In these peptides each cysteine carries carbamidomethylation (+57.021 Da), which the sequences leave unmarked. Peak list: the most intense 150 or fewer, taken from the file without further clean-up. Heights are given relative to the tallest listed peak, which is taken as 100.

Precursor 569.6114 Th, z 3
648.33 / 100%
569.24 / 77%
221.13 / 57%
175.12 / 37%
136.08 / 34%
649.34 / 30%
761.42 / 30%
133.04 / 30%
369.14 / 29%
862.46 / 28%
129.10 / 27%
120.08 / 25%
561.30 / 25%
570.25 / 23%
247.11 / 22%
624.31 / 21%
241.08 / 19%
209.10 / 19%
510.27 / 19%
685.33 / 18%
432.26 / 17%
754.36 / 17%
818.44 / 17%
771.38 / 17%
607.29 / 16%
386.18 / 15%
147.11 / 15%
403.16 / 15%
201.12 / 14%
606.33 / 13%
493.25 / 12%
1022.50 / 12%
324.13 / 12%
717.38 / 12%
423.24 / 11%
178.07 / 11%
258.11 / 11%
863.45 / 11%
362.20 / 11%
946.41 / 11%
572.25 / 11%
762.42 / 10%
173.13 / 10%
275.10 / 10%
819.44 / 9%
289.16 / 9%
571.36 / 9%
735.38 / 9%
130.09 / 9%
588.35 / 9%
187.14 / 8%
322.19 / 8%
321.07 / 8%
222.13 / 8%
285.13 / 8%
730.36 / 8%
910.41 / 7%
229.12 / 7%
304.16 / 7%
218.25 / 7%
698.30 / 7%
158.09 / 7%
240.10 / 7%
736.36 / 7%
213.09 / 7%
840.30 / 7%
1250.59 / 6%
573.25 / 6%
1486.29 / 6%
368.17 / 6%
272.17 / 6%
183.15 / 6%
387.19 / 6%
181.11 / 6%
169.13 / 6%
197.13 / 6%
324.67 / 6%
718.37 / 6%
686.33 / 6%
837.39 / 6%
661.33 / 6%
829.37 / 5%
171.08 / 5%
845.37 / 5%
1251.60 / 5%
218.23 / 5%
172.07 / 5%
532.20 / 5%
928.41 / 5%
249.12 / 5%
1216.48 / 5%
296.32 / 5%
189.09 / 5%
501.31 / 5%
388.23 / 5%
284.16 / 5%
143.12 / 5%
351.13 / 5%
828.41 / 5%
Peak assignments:
- 120.08: imm F
- 133.04: imm C(cam)
- 158.09: y1-NH3
- 175.12: y1
- 221.13: a2
- 222.13: a2 13C
- 249.12: b2
- 304.16: y2
- 324.13: int HAD
- 324.67: y5(2+)
- 368.17: b3-H2O
- 386.18: b3
- 387.19: int EKE
- 432.26: y3
- 561.30: y4
- 572.25: b5
- 573.25: b5 13C
- 648.33: y5
- 649.34: y5 13C
- 661.33: y11(2+)
- 685.33: b6
- 686.33: b6 13C
- 761.42: y6
- 762.42: y6 13C
- 845.37: b7
- 862.46: y7
- 928.41: b8-H2O
- 946.41: b8
- 1022.50: y8
- 1250.59: y10
- 1251.60: y10 13C
Possible sequences:
#1 TFHADICTLSEKER | near certain
Modifications: only the fixed ones | Precursor mass error: +1.8 ppm | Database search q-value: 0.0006 | Protein's organism: Homo sapiens | Order taken from the database: T1-F2

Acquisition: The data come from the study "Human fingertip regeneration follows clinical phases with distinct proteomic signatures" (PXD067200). Sample source (organism): Homo sapiens. Sample details: material: wound fluid; clinical group: fingertip amputation wound; treatment: silicone finger cap. Digestion was done with trypsin. These spectra were measured on Q Exactive HF.